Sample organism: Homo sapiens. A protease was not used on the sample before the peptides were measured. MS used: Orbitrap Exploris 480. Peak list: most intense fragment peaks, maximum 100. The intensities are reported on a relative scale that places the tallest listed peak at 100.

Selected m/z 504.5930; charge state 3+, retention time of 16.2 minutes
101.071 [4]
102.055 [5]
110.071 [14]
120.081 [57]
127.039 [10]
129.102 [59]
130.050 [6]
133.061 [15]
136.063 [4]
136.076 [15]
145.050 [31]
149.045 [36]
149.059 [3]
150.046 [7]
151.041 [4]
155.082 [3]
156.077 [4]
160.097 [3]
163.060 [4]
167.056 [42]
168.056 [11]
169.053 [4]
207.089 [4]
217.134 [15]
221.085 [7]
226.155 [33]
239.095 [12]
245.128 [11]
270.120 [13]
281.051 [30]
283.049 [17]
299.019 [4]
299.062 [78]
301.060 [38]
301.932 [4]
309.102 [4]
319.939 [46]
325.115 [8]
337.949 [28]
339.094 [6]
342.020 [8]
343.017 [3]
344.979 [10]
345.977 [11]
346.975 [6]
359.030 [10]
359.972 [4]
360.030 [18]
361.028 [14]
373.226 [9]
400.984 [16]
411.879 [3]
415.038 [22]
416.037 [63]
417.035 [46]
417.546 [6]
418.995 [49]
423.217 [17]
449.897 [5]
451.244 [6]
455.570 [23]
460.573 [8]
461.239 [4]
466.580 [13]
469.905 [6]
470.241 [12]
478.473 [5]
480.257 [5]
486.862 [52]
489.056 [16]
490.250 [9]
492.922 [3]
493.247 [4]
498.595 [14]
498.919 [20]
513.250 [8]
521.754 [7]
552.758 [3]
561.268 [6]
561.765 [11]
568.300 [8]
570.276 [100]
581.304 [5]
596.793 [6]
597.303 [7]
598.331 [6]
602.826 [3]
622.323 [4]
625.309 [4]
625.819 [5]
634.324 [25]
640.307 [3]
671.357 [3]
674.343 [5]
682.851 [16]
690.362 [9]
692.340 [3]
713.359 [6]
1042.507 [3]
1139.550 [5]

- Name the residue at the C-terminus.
  Residue: asparagine (N).

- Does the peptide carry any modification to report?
  No modification to report.

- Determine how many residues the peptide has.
  14 amino acid residues.

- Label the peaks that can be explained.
  y11^2 570.276; imm. F 120.081; y12^2 634.324; y13^3 455.570; p-17^3 498.919; y12^3 423.217; y13^2 682.851; a2 217.134; y1 133.061; p-18^3 498.595; imm. H 110.071; y2 270.120; y4 470.241; y11-17^2 561.765; b2 245.128; b13^2 690.362; b3 373.226; b10-17^2 513.250; y10^2 521.754; y6 713.359; y5 598.331; y11-18^2 561.268; y11 1139.550; y12-17^2 625.819; y5-17 581.304; y13-17^2 674.343; imm. Q 101.071; y9^2 493.247; y12-18^2 625.309; b7 671.357; y10 1042.507

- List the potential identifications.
  FPKPGGSQDKSLHN (prob. 99%)